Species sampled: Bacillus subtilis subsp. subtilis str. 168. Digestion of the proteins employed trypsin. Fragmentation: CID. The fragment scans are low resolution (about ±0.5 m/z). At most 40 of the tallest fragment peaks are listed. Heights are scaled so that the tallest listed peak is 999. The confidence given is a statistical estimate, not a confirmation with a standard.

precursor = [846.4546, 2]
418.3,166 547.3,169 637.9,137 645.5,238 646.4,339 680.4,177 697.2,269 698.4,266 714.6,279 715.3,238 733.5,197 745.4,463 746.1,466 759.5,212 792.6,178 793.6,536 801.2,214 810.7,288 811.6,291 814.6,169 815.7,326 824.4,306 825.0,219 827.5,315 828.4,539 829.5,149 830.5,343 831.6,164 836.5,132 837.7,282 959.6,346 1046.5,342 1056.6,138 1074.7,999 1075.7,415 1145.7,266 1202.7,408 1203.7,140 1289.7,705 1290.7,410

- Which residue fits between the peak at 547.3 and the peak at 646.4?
  The peaks are 99.1 apart, matching valine (V) with residue mass 99.1.

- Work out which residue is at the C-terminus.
  K (lysine).

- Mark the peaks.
  418.3: y4
547.3: y5
646.4: y6
759.5: y7
830.5: y8
959.6: y9
1074.7: y10
1202.7: y11
1289.7: y12
645.5: y12++
745.4: y14++
733.5: b7
1046.5: b10
1145.7: b11
637.9: b12++
1056.6: y10-H2O
715.3: b7-H2O
837.7: precursor-H2O++
831.6: y8 isotope
1075.7: y10 isotope
1203.7: y11 isotope
1290.7: y12 isotope

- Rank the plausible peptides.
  {"TTSISKDEAIVEATVK": 0.99}

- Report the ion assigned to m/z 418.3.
  The peak at m/z 418.3 is y4: the last 4 residues (ATVK), charge 1+.

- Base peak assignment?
  That peak, m/z 1074.7, is y10: the last 10 residues (DEAIVEATVK), charge 1+.